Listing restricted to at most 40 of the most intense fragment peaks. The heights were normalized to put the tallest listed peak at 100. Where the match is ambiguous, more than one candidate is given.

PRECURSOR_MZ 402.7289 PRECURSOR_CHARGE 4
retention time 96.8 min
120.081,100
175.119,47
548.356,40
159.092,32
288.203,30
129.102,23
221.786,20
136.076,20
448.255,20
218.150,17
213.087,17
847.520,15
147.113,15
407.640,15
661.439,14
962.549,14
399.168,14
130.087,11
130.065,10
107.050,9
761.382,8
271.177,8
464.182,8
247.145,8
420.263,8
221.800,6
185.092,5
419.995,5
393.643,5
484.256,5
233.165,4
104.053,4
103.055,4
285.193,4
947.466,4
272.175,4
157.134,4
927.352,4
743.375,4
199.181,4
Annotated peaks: immonium F at 120.081 | immonium Y at 136.076 | immonium W at 159.092 | y_1 at 175.119 | internal PD-CO at 185.092 | internal PD at 213.087 | y_2-NH3 at 271.177 | b_3 at 285.193 | y_2 at 288.203 | internal PDW at 399.168 | a_4 at 420.263 | b_4 at 448.255 | y_4 at 548.356 | y_5 at 661.439 | b_7-H2O at 743.375 | b_7 at 761.382 | y_6 at 847.520 | b_8 at 947.466 | y_7 at 962.549
Assignment: KVGYTPDWIFLLR
Assignment confidence: 0.99
Calculated mass: 1606.8871 Da
Bonds covered: 8 of 12
Stretches of unproven order: K1-G3, T5-P6, F10-L11

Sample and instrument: Sample organism: Homo sapiens. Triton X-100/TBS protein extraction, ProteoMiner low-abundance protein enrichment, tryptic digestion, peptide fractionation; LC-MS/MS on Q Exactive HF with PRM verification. Experimental condition: material: kidney tissue; method: LC-MS/MS, Q Exactive HF. Protease for the digest: trypsin. The spectra were recorded with HCD fragmentation.